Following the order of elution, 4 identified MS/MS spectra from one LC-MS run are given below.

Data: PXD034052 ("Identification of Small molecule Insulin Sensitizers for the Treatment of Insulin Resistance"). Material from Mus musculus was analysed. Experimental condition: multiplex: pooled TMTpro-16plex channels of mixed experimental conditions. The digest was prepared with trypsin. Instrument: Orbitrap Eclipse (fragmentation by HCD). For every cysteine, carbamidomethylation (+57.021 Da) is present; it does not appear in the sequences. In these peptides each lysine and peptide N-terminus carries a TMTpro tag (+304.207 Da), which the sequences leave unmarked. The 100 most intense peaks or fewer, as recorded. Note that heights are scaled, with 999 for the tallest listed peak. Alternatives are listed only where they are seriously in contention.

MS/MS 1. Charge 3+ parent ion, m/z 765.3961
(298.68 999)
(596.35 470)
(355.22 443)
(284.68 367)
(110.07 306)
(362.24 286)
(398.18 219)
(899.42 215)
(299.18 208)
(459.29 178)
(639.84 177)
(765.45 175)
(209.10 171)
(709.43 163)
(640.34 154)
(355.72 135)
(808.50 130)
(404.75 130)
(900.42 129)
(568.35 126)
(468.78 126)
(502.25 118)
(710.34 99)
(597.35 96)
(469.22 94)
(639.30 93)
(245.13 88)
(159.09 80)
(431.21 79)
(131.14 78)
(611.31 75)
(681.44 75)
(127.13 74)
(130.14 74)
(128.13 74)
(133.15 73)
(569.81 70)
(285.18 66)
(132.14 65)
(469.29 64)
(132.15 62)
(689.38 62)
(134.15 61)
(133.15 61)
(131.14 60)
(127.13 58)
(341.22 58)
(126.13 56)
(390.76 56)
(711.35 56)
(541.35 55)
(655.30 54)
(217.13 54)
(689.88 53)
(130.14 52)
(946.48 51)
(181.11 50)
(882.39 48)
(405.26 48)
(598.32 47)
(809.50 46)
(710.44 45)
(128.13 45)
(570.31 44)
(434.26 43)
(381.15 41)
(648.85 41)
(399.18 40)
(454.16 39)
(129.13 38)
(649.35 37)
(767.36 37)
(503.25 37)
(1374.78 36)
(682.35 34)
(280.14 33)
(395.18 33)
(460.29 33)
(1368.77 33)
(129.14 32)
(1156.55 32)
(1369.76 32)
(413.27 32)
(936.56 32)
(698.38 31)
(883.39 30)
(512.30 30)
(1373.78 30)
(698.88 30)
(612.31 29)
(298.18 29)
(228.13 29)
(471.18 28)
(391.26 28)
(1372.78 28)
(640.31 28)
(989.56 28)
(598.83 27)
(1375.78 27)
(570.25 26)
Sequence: GPHLVQSDGTVPFWAHAGN
Confidence: confident, 99%
Mods: only the fixed ones
Precursor mass error: +4.4 ppm
Bond coverage: 14 of 18
Observed mass: 2293.166 Da
Annotation:
m/z 110.07: H immonium
m/z 126.13: tag reporter
m/z 127.13: tag reporter
m/z 127.13: tag reporter
m/z 128.13: tag reporter
m/z 128.13: tag reporter
m/z 129.13: tag reporter
m/z 129.14: tag reporter
m/z 130.14: tag reporter
m/z 130.14: tag reporter
m/z 131.14: tag reporter
m/z 131.14: tag reporter
m/z 132.14: tag reporter
m/z 132.15: tag reporter
m/z 133.15: tag reporter
m/z 133.15: tag reporter
m/z 134.15: tag reporter
m/z 159.09: W immonium
m/z 181.11: AH-CO internal
m/z 209.10: AH internal
m/z 217.13: PF-CO internal
m/z 228.13: VQ internal
m/z 245.13: PF internal
m/z 280.14: AHA internal
m/z 298.18: TVP internal
m/z 298.68: b3 2+
m/z 299.18: b3 2+ isotope
m/z 355.22: b4 2+
m/z 355.72: b4 2+ isotope
m/z 362.24: b1
m/z 381.15: y4-NH3
m/z 395.18: WAH internal
m/z 398.18: y4
m/z 399.18: y4 isotope
m/z 404.75: b5 2+
m/z 405.26: b5 2+ isotope
m/z 431.21: PFW internal
m/z 459.29: b2
m/z 460.29: b2 isotope
m/z 468.78: b6 2+
m/z 469.22: y5
m/z 469.29: b6 2+ isotope
m/z 502.25: PFWA internal
m/z 503.25: PFWA internal isotope
m/z 512.30: b7 2+
m/z 568.35: a3
m/z 569.81: b8 2+
m/z 570.31: b8 2+ isotope
m/z 596.35: b3
m/z 597.35: b3 isotope
m/z 598.32: b9 2+
m/z 598.83: b9 2+ isotope
m/z 639.30: PFWAH internal
m/z 639.84: b10-H2O 2+
m/z 640.31: PFWAH internal isotope
m/z 640.34: b10-H2O 2+ isotope
m/z 648.85: b10 2+
m/z 649.35: b10 2+ isotope
m/z 655.30: y6
m/z 681.44: a4
m/z 689.38: b11-H2O 2+
m/z 689.88: b11-H2O 2+ isotope
m/z 698.38: b11 2+
m/z 698.88: b11 2+ isotope
m/z 709.43: b4
m/z 710.34: PFWAHA internal
m/z 710.44: b4 isotope
m/z 711.35: PFWAHA internal isotope
m/z 808.50: b5
m/z 809.50: b5 isotope
m/z 882.39: y8-NH3
m/z 883.39: y8-NH3 isotope
m/z 899.42: y8
m/z 900.42: y8 isotope
m/z 936.56: b6
m/z 1156.55: y11

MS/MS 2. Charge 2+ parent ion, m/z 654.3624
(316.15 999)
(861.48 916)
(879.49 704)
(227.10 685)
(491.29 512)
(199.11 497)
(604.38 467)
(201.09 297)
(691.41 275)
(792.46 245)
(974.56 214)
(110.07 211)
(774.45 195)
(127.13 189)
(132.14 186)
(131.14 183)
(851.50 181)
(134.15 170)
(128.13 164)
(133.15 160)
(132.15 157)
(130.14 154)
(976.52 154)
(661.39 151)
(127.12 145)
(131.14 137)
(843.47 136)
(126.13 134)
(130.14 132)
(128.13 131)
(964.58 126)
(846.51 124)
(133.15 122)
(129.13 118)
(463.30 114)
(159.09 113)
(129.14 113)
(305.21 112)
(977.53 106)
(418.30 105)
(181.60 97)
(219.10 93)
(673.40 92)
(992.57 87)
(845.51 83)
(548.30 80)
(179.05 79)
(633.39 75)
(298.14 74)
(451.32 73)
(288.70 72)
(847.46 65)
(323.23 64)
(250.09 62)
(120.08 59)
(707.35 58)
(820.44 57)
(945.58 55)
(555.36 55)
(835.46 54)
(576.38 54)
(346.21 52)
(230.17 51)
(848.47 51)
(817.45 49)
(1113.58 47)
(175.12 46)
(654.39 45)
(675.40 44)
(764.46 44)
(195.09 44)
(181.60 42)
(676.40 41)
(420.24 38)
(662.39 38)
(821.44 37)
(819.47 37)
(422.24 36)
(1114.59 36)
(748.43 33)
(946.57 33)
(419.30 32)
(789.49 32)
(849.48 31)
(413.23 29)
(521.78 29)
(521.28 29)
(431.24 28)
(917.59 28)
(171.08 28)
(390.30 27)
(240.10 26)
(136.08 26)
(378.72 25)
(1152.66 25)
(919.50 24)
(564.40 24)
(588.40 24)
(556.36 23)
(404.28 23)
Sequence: WLSTSIPEA
Confidence: confident, 99%
Mods: only the fixed ones
Precursor mass error: +0.7 ppm
Bond coverage: 7 of 8
Observed mass: 1306.710 Da
Annotation:
m/z 126.13: tag reporter
m/z 127.12: tag reporter
m/z 127.13: tag reporter
m/z 128.13: tag reporter
m/z 128.13: tag reporter
m/z 129.13: tag reporter
m/z 129.14: tag reporter
m/z 130.14: tag reporter
m/z 130.14: tag reporter
m/z 131.14: tag reporter
m/z 131.14: tag reporter
m/z 132.14: tag reporter
m/z 132.15: tag reporter
m/z 133.15: tag reporter
m/z 133.15: tag reporter
m/z 134.15: tag reporter
m/z 159.09: W immonium
m/z 199.11: PE-CO internal
m/z 201.09: y2-H2O
m/z 219.10: y2
m/z 227.10: PE internal
m/z 298.14: y3-H2O
m/z 305.21: cleaved tag
m/z 316.15: y3
m/z 463.30: a1
m/z 491.29: b1
m/z 576.38: a2
m/z 604.38: b2
m/z 673.40: b3-H2O
m/z 691.41: b3
m/z 764.46: a4
m/z 774.45: b4-H2O
m/z 792.46: b4
m/z 851.50: a5
m/z 861.48: b5-H2O
m/z 879.49: b5
m/z 964.58: a6
m/z 974.56: b6-H2O
m/z 992.57: b6

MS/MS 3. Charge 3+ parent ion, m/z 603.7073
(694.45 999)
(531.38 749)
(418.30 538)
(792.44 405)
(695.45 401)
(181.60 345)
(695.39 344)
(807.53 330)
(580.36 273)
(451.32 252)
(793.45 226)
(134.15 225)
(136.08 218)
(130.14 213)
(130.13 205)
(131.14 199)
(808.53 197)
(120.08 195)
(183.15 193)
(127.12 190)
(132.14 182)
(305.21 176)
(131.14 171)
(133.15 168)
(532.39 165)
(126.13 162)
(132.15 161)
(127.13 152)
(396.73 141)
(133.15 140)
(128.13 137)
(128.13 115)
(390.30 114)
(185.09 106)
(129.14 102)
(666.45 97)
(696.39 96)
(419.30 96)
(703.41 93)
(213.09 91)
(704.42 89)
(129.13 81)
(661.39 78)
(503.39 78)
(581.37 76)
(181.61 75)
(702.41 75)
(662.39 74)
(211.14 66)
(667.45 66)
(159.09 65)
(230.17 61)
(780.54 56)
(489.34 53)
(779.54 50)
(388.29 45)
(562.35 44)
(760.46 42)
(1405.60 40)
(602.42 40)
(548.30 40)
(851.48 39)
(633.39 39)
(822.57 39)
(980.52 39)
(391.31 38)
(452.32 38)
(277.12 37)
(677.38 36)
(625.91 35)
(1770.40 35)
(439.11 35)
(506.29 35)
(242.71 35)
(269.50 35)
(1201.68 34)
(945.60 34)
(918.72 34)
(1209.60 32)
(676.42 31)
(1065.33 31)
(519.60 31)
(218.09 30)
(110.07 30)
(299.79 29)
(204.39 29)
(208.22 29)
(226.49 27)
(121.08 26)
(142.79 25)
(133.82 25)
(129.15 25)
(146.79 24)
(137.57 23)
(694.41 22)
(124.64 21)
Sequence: LIYIPLPDEK
Confidence: confident, 99%
Mods: only the fixed ones
Precursor mass error: +3.1 ppm
Bond coverage: 8 of 9
Observed mass: 1808.100 Da
Annotation:
m/z 126.13: tag reporter
m/z 127.12: tag reporter
m/z 127.13: tag reporter
m/z 128.13: tag reporter
m/z 128.13: tag reporter
m/z 129.13: tag reporter
m/z 129.14: tag reporter
m/z 129.15: tag reporter
m/z 130.13: tag reporter
m/z 130.14: tag reporter
m/z 131.14: tag reporter
m/z 131.14: tag reporter
m/z 132.14: tag reporter
m/z 132.15: tag reporter
m/z 133.15: tag reporter
m/z 133.15: tag reporter
m/z 134.15: tag reporter
m/z 136.08: Y immonium
m/z 183.15: IP-CO internal
m/z 185.09: PD-CO internal
m/z 211.14: IP internal
m/z 213.09: PD internal
m/z 305.21: cleaved tag
m/z 390.30: a1
m/z 391.31: a1 isotope
m/z 396.73: y4 2+
m/z 418.30: b1
m/z 419.30: b1 isotope
m/z 451.32: y1
m/z 452.32: y1 isotope
m/z 503.39: a2
m/z 531.38: b2
m/z 532.39: b2 isotope
m/z 562.35: y2-H2O
m/z 580.36: y2
m/z 581.37: y2 isotope
m/z 666.45: a3
m/z 667.45: a3 isotope
m/z 677.38: y3-H2O
m/z 694.45: b3
m/z 695.39: y3
m/z 695.45: b3 isotope
m/z 696.39: y3 isotope
m/z 779.54: a4
m/z 792.44: y4
m/z 793.45: y4 isotope
m/z 807.53: b4
m/z 808.53: b4 isotope

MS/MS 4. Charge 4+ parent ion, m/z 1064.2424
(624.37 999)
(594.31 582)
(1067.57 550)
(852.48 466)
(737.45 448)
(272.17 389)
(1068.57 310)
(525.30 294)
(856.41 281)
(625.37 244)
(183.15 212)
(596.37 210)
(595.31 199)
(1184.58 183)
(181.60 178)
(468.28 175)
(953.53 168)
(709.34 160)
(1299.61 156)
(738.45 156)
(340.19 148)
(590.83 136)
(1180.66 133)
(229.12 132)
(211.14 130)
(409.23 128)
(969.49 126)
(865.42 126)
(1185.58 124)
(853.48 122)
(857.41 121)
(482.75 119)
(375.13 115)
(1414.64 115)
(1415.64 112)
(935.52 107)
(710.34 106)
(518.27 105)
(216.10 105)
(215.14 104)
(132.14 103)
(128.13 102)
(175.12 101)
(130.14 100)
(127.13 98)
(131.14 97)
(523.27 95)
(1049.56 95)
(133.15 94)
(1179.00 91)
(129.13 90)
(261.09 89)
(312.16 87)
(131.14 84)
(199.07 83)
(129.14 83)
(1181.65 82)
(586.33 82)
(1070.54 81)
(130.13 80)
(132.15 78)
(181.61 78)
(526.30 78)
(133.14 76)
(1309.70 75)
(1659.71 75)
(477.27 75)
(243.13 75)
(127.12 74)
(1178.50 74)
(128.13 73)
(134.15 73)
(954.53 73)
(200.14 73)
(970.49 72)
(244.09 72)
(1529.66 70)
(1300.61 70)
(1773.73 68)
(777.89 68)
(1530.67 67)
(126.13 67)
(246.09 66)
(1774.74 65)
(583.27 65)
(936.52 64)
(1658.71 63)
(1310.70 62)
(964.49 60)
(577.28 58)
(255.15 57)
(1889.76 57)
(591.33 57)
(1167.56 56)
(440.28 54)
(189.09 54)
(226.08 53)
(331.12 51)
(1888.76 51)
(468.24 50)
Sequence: YGVLDTNIENMELTPLEQDDEDDDNTLFDANHPR with an M+1 precursor
Confidence: confident, 99%
Mods: only the fixed ones
Bond coverage: 26 of 33
Observed mass: 4252.940 Da (M+1 peak)
Annotation:
m/z 126.13: tag reporter
m/z 127.12: tag reporter
m/z 127.13: tag reporter
m/z 128.13: tag reporter
m/z 128.13: tag reporter
m/z 129.13: tag reporter
m/z 129.14: tag reporter
m/z 130.13: tag reporter
m/z 130.14: tag reporter
m/z 131.14: tag reporter
m/z 131.14: tag reporter
m/z 132.14: tag reporter
m/z 132.15: tag reporter
m/z 133.14: tag reporter
m/z 133.15: tag reporter
m/z 134.15: tag reporter
m/z 175.12: y1
m/z 183.15: PL-CO internal
m/z 211.14: PL internal
m/z 215.14: LT internal
m/z 216.10: TN internal
m/z 226.08: EN-H2O internal
m/z 229.12: LD internal
m/z 243.13: IE internal
m/z 244.09: EN internal
m/z 246.09: NM internal
m/z 255.15: y2-NH3
m/z 261.09: ME internal
m/z 272.17: y2
m/z 331.12: DTN internal
m/z 340.19: PLE internal
m/z 375.13: ENM internal
m/z 409.23: y3
m/z 440.28: a1
m/z 468.24: PLEQ internal
m/z 468.28: b1
m/z 523.27: y4
m/z 525.30: b2
m/z 526.30: b2 isotope
m/z 577.28: y5-NH3
m/z 583.27: PLEQD internal
m/z 594.31: y5
m/z 595.31: y5 isotope
m/z 596.37: a3
m/z 624.37: b3
m/z 625.37: b3 isotope
m/z 709.34: y6
m/z 710.34: y6 isotope
m/z 737.45: b4
m/z 738.45: b4 isotope
m/z 852.48: b5
m/z 853.48: b5 isotope
m/z 856.41: y7
m/z 857.41: y7 isotope
m/z 935.52: b6-H2O
m/z 936.52: b6-H2O isotope
m/z 953.53: b6
m/z 954.53: b6 isotope
m/z 969.49: y8
m/z 970.49: y8 isotope
m/z 1049.56: b7-H2O
m/z 1067.57: b7
m/z 1068.57: b7 isotope
m/z 1070.54: y9
m/z 1167.56: y10-NH3
m/z 1178.50: y20 2+
m/z 1179.00: y20 2+ isotope
m/z 1180.66: b8
m/z 1181.65: b8 isotope
m/z 1184.58: y10
m/z 1185.58: y10 isotope
m/z 1299.61: y11
m/z 1300.61: y11 isotope
m/z 1309.70: b9
m/z 1310.70: b9 isotope
m/z 1414.64: y12
m/z 1415.64: y12 isotope
m/z 1529.66: y13
m/z 1530.67: y13 isotope
m/z 1658.71: y14
m/z 1659.71: y14 isotope
m/z 1773.73: y15
m/z 1774.74: y15 isotope
m/z 1888.76: y16
m/z 1889.76: y16 isotope